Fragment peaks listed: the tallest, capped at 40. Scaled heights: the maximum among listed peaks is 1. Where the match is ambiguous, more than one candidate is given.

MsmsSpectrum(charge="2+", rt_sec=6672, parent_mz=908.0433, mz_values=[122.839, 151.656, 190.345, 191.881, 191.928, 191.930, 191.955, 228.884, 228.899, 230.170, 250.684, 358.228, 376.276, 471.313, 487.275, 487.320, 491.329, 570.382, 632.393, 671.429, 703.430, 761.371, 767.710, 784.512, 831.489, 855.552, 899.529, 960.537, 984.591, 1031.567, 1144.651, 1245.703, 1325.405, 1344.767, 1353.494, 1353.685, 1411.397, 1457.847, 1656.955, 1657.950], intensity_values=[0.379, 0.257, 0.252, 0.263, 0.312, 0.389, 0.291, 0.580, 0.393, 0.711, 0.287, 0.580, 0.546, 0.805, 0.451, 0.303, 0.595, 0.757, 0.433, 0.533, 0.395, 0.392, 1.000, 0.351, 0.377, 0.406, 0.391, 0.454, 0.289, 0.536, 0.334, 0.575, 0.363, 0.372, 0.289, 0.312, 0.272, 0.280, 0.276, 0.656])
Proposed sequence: [TMT6plex]-QLVTLAEQAGGAAK[TMT6plex]
Conf.: 99%
Formula: C74[13C]8H141N19[15N]2O24 | Calculated monoisotopic mass: 1814.0667 Da | Mass error: +2.9 ppm | Intensity explained: 52% | Bond coverage: 10 of 13 | Order taken from the database: G10-A13
Annotated peaks:
intact tag 230.17
b1 358.23
y1 376.28
b2 471.31
b3 570.38
y5 632.39
b4 671.43
y6 703.43
b5 784.51
y7 831.49
b6 855.55
prec-NH3^2+ 899.53
y8 960.54
b7 984.59
y9 1031.57
y10 1144.65
y11 1245.70
y12 1344.77
y13 1457.85

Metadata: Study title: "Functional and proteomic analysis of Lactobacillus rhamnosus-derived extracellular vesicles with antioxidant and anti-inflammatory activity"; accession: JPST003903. Taxon: Lacticaseibacillus rhamnosus. Sample conditions: strain: BS-Pro-8 (KCTC 15876BP); material: bacterial vesicles (extracellular vesicles and cell-derived vesicles, pooled); method: TMT 6-plex, nano-LC C18, Orbitrap Exploris 480; tmt channels: extracellular vesicles and cell-derived vesicles. The digesting enzyme was trypsin. Precursors were fragmented using HCD.